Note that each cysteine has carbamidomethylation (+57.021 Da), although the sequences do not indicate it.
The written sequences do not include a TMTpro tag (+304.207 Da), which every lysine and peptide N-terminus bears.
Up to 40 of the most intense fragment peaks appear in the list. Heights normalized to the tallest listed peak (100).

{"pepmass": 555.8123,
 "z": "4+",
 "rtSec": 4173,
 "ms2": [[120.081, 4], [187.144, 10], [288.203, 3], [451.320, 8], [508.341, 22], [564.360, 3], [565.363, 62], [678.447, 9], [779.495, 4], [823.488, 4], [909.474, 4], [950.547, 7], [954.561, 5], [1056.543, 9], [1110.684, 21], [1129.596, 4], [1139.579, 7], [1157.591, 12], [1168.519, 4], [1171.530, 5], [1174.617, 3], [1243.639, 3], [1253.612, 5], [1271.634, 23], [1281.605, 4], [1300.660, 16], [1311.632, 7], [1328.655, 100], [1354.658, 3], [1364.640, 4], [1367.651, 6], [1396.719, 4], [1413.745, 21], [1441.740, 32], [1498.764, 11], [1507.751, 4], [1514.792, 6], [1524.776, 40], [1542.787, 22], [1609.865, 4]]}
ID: DREGFFTNGLTLGGK - very high
Mods: only the fixed ones; Molecular formula: C87[13C]14H160N22[15N]4O29; Monoisotopic mass: 2219.2196 Da; Mass error: +0.2 ppm; Explained intensity: 80%; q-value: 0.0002; Source protein: Profilin-2 (Pfn2, Q9EPC6); Protein positions: 55-69; Taxon: Rattus norvegicus; Residues the ladder does not order: D1-F5
Interpreted peaks: y1 +K = 451.320; y2 +G = 508.341; y3 +G = 565.363; y4 +L = 678.447; y5 +T = 779.495; b5 = 909.474; b6 +F = 1056.543; b7 +T = 1157.591; b8 +N = 1271.634; b9 +G = 1328.655; b10 +L = 1441.740; b11 +T = 1542.787; b7-H2O = 1139.579; b8-H2O = 1253.612; b9-NH3 = 1311.632; b11-H2O = 1524.776; a7 = 1129.596; a8 = 1243.639; a9 = 1300.660; a10 = 1413.745; a11 = 1514.792; imm F = 120.081

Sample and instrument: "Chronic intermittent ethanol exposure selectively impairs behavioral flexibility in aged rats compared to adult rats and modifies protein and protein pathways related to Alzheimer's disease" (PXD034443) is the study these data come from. Derived from Rattus norvegicus. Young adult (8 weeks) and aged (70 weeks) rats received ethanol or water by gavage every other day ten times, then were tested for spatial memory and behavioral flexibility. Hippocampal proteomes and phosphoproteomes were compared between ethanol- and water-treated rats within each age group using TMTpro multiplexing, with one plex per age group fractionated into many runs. Experimental condition: material: hippocampus; time: aged (70 weeks old at start); tmt mix: ethanol gavage and water gavage rats; fraction: 10. Enzyme: trypsin. The measurements were made on Q Exactive HF.